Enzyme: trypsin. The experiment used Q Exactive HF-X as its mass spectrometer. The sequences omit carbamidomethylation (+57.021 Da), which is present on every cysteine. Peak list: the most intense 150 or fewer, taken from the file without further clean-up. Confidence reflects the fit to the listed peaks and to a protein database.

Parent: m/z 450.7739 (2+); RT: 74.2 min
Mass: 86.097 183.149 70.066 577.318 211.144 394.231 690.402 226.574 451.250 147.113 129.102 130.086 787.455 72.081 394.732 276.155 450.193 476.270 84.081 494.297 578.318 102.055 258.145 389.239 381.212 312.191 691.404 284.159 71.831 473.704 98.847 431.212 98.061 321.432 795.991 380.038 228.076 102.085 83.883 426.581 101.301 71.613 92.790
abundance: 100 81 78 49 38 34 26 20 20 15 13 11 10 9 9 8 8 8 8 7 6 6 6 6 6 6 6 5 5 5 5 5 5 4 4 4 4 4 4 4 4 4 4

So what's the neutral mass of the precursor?
Evaluating 2 × (m/z − 1.00728) gives 899.533 Da.

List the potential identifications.
#1 LPITSLEK, probability 99%

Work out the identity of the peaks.
  70.066 immonium P
  84.081 immonium K-NH3
  86.097 immonium L/I
  102.055 immonium E
  129.102 y1-H2O
  130.086 y1-NH3
  147.113 y1
  183.149 a2
  211.144 b2
  258.145 y2-H2O
  276.155 y2
  312.191 internal PIT
  389.239 y3
  394.231 y7++
  394.732 y7++ M+1
  431.212 internal TSLE
  476.270 y4
  494.297 b5-H2O
  577.318 y5
  578.318 y5 M+1
  690.402 y6
  691.404 y6 M+1
  787.455 y7

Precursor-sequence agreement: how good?
The theoretical value, m/z 450.7737, yields a relative error of +0.5 ppm.